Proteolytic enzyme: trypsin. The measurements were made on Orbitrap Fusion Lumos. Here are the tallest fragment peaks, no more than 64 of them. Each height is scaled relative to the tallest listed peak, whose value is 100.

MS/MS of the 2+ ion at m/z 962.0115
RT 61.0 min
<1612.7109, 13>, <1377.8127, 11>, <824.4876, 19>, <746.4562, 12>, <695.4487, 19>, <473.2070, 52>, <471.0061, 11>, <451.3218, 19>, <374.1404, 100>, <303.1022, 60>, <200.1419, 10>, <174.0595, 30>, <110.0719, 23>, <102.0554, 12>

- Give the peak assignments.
  102.0554 (E immonium) | 110.0719 (H immonium) | 174.0595 (b1) | 303.1022 (b2) | 374.1404 (b3) | 451.3218 (y1) | 473.2070 (b4) | 695.4487 (y3) | 824.4876 (y4)

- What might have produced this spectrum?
  [+42.0106]-MEAVVNLYHELMK[+304.2071] (99%)

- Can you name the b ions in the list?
  b1, b2, b3 and b4.

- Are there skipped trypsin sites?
  Zero missed sites.

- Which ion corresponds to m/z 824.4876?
  The m/z 824.4876 peak is y4, meaning the last 4 residues (ELMK), charge 1+.

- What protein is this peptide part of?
  Very long chain fatty acid elongase 1 (Elovl1, Q9JLJ5), residues 1 to 13.